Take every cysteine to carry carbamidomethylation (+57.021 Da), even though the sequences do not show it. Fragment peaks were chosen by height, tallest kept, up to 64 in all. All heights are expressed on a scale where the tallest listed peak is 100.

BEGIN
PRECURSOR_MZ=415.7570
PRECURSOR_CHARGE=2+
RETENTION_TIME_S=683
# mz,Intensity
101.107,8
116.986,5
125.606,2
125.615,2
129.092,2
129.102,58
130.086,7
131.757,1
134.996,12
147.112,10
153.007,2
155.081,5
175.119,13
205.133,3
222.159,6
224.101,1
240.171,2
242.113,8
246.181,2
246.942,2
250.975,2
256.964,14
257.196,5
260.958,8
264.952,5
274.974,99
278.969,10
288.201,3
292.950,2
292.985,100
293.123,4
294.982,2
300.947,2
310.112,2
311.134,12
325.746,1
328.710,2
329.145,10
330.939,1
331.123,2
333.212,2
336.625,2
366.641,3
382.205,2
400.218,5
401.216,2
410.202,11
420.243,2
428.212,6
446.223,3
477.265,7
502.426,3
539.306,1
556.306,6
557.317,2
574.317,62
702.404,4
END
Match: KKPGSSVK
How sure: secure, 99%
Mods: none
Calculated monoisotopic mass: 829.5022 Da
Precursor error: -3.3 ppm
Annotation:
101.107	a(1)
129.102	y(1)-H2O
130.086	y(1)-NH3
147.112	y(1)
224.101	PGS-H2O internal
240.171	b(2)-NH3
242.113	PGS internal
246.181	y(2)
257.196	b(2)
329.145	PGSS internal
333.212	y(3)
420.243	y(4)
428.212	PGSSV internal
477.265	y(5)
556.306	y(6)-H2O
574.317	y(6)

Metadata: Species in the dataset: Mycobacterium tuberculosis and Homo sapiens. Sample conditions: extract: FASP tryptic digest. The proteins were cleaved with trypsin. The peptide ions were fragmented by HCD; the mass spectrometer was Q Exactive.